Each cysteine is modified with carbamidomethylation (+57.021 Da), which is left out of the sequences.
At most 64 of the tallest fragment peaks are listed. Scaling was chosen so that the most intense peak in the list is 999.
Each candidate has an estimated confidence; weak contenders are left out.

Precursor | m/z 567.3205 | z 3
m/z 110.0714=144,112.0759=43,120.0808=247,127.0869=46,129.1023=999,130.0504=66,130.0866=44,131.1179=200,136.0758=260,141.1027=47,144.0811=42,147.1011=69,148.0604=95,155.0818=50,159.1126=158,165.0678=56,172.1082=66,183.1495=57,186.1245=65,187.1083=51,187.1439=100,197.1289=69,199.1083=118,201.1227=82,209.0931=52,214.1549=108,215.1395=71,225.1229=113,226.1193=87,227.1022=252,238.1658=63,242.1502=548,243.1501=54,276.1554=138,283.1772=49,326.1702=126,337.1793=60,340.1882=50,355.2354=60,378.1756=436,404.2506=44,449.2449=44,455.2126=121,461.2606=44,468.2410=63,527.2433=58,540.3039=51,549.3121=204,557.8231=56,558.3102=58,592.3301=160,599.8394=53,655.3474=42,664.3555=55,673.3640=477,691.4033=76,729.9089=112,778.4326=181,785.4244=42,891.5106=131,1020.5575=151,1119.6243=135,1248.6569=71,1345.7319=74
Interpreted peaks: 130.0504 y1-18; 148.0604 y1; 214.1549 a2; 225.1229 b2-17; 242.1502 b2; 276.1554 y2; 326.1702 internal PEV; 340.1882 internal LPE; 355.2354 b3; 404.2506 y3; 449.2449 y12(3+); 455.2126 internal PEVE; 592.3301 y5; 664.3555 y12-18(2+); 673.3640 y12(2+); 691.4033 y6; 729.9089 y13(2+); 778.4326 y7; 785.4244 y14-17(2+); 891.5106 y8; 1020.5575 y9; 1119.6243 y10; 1248.6569 y11; 1345.7319 y12
What it could be:
1. IQLPEVELSVSTKKE (prob. 99%)
Molecular formula: C75H130N18O26; Calculated monoisotopic mass: 1698.9404 Da; Precursor error: -0.4 ppm; Intensity explained: 40%; Backbone bonds with an ion: 12 of 14; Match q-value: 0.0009; Protein: Neuroblast differentiation-associated protein AHNAK (AHNAK, Q09666); Position in protein: 5876-5890; Protein's organism: Homo sapiens; Precursor neutral mass: 1698.940 Da; Residues whose order the peaks leave open: I1-Q2, S11-T12

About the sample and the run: Sampled organism(s): Homo sapiens. Cell pellets lysed in CHAPS buffer; HLA-I complexes immunoprecipitated with W6/32 on magnetic protein A beads; acid elution, C18 cleanup, stepwise acetonitrile fractions pooled into three pools; nanoLC C18 90-min gradient, Orbitrap Exploris 480 DDA, HCD. Sample details: strain: BT245; material: cells; genotype: H3K27M knockout (mutant H3F3A allele disrupted); health: diffuse midline glioma, H3K27-altered; treatment: untreated; medium: tumour stem medium; extract: HLA class I immunoprecipitation (W6/32). There was no protease digestion in this experiment. Run on Orbitrap Exploris 480, fragmented with HCD.